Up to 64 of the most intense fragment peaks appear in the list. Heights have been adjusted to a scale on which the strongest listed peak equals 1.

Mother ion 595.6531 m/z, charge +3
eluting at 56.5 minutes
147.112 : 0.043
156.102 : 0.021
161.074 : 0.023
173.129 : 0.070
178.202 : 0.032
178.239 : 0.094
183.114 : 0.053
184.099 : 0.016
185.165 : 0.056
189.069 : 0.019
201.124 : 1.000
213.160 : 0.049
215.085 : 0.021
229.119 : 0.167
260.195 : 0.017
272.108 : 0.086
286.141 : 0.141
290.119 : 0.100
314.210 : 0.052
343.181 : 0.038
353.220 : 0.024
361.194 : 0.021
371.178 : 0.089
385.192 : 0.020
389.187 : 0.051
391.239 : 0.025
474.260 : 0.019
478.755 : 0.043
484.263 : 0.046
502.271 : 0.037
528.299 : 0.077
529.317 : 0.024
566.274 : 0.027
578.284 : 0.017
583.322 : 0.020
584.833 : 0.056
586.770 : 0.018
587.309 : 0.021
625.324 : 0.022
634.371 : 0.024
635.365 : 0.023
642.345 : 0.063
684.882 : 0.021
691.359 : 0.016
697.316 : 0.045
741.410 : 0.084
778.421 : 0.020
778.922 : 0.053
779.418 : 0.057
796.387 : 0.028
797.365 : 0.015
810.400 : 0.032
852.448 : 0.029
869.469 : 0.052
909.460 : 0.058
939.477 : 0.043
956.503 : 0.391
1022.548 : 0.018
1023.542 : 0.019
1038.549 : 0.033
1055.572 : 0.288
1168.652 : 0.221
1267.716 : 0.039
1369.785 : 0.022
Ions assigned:
147.112 y1
260.195 y2
391.239 y3
528.299 y4
642.345 y5
741.410 y6
869.469 y7
956.503 y8
478.755 y8++
1055.572 y9
1168.652 y10
584.833 y10++
1267.716 y11
634.371 y11++
684.882 y12++
778.922 y14++
229.119 b2
286.141 b3
852.448 y7-NH3
939.477 y8-NH3
1038.549 y9-NH3
201.124 a2
161.074 int. GM-CO
185.165 int. VL-CO
189.069 int. GM
213.160 int. VL
272.108 int. GMT-H2O
290.119 int. GMT
314.210 int. TVL
389.187 int. GMTV
779.418 y14++ 13C
Candidate: DLGMTVLVSQVNHMIK, probability 0.99
Elemental formula: C77H133N21O23S2; Theoretical neutral mass: 1783.9325 Da; Precursor error: +2.8 ppm; Residues the ladder does not order: D1-L2

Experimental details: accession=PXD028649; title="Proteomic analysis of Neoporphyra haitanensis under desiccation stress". Taxon: Pyropia haitanensis. Experimental condition: material: thalli; treatment: desiccation to 5% relative water content. Enzyme used for proteolysis: trypsin. Instrument: Orbitrap Fusion Lumos; fragmentation: HCD.